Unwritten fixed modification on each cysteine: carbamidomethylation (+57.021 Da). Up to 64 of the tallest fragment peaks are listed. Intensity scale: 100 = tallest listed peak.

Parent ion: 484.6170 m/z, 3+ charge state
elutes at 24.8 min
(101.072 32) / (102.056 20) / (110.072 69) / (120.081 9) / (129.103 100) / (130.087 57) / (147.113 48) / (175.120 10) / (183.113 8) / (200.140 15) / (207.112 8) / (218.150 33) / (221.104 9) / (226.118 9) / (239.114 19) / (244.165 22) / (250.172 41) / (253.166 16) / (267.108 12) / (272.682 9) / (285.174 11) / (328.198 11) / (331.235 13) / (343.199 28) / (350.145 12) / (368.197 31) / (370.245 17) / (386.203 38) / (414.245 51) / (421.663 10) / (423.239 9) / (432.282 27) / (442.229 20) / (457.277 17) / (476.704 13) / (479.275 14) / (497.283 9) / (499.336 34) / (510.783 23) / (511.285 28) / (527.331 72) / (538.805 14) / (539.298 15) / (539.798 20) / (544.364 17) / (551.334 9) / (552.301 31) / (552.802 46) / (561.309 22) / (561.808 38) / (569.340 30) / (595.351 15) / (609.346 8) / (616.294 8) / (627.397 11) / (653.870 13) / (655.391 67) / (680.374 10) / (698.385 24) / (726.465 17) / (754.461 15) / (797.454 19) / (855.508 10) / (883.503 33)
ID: LRGSLQVEHTIAK
Confidence: 99%
Precursor mass error: +2.4 ppm
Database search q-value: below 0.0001
Observed mass: 1450.829 Da
Stretches of unproven order: L1-S4
Fragment annotation: 101.07 immonium Q, 102.06 immonium E, 110.07 immonium H, 129.10 y1-H2O, 130.09 y1-NH3, 147.11 y1, 200.14 y2-H2O, 218.15 y2, 221.10 int(HT-H2O), 239.11 int(HT), 253.17 b2-NH3, 267.11 int(EH), 285.17 y5 2+, 328.20 b6 2+, 331.24 y3, 386.20 int(GSLQ), 414.25 b4, 423.24 int(HTIA), 432.28 y4, 499.34 a5, 510.78 b9 2+, 511.29 y9-NH3 2+, 527.33 b5, 551.33 y5-H2O, 552.30 b10-H2O 2+, 561.31 b10 2+, 569.34 y5, 627.40 a6, 655.39 b6, 680.37 y6-H2O, 698.39 y6, 726.47 a7, 754.46 b7, 797.45 y7, 855.51 a8, 883.50 b8

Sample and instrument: The sample comes from Burkholderia sp. H5.7(2011). The protease used was trypsin. Recorded on Q Exactive.